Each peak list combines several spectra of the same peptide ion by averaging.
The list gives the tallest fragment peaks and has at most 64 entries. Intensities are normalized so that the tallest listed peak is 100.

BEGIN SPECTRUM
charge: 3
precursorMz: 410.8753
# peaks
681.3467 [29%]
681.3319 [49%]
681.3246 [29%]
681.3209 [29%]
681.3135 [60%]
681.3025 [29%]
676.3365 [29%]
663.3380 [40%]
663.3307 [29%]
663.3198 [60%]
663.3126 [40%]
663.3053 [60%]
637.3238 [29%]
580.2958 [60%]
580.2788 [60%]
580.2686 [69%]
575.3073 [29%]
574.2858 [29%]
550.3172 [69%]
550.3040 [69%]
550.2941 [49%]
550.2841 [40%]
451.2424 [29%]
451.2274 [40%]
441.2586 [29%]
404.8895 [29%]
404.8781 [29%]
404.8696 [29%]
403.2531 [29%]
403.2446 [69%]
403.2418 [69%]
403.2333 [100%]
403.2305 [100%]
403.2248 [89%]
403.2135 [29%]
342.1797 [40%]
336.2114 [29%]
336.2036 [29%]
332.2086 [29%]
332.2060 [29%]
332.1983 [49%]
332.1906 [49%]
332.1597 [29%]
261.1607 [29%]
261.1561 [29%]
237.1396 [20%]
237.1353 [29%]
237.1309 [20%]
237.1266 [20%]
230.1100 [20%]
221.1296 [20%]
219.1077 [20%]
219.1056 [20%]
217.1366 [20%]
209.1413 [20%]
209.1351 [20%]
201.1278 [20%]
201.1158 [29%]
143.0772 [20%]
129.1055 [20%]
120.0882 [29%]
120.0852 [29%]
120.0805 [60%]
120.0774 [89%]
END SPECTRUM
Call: HVVDETFAANK - secure, 99%
Formula: C54H83N15O18 | Share of listed intensity explained: 25% | Bonds covered: 8 of 10 | Order taken from the database: H1-V2, N10-K11
What each peak is: 120.0805 -> imm F; 129.1055 -> y1-H2O; 209.1413 -> a2; 237.1353 -> b2; 261.1561 -> y2; 332.1597 -> b6-H2O(2+); 332.1906 -> y3; 336.2036 -> b3; 403.2305 -> y4; 404.8696 -> p-H2O(3+); 451.2274 -> b4; 550.2941 -> y5; 580.2686 -> b5; 663.3126 -> b6-H2O; 681.3209 -> b6

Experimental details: The analysed material came from Zea mays. Peptide fragmentation: CID.